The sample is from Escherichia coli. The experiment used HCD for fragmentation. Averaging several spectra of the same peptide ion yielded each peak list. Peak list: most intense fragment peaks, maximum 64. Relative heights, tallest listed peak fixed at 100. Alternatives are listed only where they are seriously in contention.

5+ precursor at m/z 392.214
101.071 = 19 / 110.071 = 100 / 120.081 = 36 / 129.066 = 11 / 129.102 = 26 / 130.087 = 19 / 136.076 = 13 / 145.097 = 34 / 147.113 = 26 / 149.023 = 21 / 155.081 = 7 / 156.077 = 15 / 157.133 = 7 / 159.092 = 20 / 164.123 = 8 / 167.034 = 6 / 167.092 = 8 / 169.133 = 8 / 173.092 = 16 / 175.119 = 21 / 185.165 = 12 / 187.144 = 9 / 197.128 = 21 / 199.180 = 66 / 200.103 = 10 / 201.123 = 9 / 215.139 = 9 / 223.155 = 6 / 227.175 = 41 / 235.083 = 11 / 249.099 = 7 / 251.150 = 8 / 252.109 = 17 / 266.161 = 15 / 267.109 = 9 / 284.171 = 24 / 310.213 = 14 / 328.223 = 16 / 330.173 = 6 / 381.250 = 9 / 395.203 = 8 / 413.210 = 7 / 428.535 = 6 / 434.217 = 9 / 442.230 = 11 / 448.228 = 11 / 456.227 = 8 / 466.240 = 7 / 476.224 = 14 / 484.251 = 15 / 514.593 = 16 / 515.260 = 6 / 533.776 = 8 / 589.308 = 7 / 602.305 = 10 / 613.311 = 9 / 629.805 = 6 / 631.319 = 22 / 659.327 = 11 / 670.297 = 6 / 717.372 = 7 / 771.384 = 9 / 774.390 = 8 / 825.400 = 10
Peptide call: LLTAQINHLQGHFAEHK
Chance of being right: 0.99
Mods: none; Molecular formula: C88H137N27O24; Monoisotopic mass: 1956.0330 Da; Share of listed intensity explained: 70%; Taxon: Escherichia coli; Order taken from the database: A4-I6, L9-Q10, G11-H12
Fragment assignments:
101.071 = 19 = Imm-Q / 110.071 = 100 = Imm-H / 120.081 = 36 = Imm-F / 129.066 = 11 = none / 129.102 = 26 = y1-H2O+ / 130.087 = 19 = y1-NH3+ / 136.076 = 13 = none / 145.097 = 34 = internal-TA-CO / 147.113 = 26 = y1+ / 149.023 = 21 = none / 155.081 = 7 = internal-TA-H2O / 156.077 = 15 = none / 157.133 = 7 = none / 159.092 = 20 = none / 164.123 = 8 = none / 167.034 = 6 = none / 167.092 = 8 = none / 169.133 = 8 = none / 173.092 = 16 = internal-TA / 175.119 = 21 = none / 185.165 = 12 = none / 187.144 = 9 = internal-LT-CO / 197.128 = 21 = internal-LT-H2O / 199.180 = 66 = a2+ / 200.103 = 10 = internal-AQ / 201.123 = 9 = none / 215.139 = 9 = internal-LT / 223.155 = 6 = internal-HL-CO / 227.175 = 41 = b2+ / 235.083 = 11 = none / 249.099 = 7 = internal-EH-H2O / 251.150 = 8 = internal-HL / 252.109 = 17 = internal-NH / 266.161 = 15 = y2-H2O+ / 267.109 = 9 = internal-EH / 284.171 = 24 = y2+ / 310.213 = 14 = b3-H2O+ / 328.223 = 16 = b3+ / 330.173 = 6 = none / 381.250 = 9 = b4-H2O+ / 395.203 = 8 = y3-H2O+ / 413.210 = 7 = y3+ / 428.535 = 6 = none / 434.217 = 9 = none / 442.230 = 11 = none / 448.228 = 11 = none / 456.227 = 8 = none / 466.240 = 7 = y4-H2O+ / 476.224 = 14 = none / 484.251 = 15 = y4+ / 514.593 = 16 = none / 515.260 = 6 = none / 533.776 = 8 = y9++ / 589.308 = 7 = none / 602.305 = 10 = y10++ / 613.311 = 9 = y5-H2O+ / 629.805 = 6 = none / 631.319 = 22 = y5+ / 659.327 = 11 = y11++ / 670.297 = 6 = none / 717.372 = 7 = none / 771.384 = 9 = y13-NH3++ / 774.390 = 8 = none / 825.400 = 10 = y7+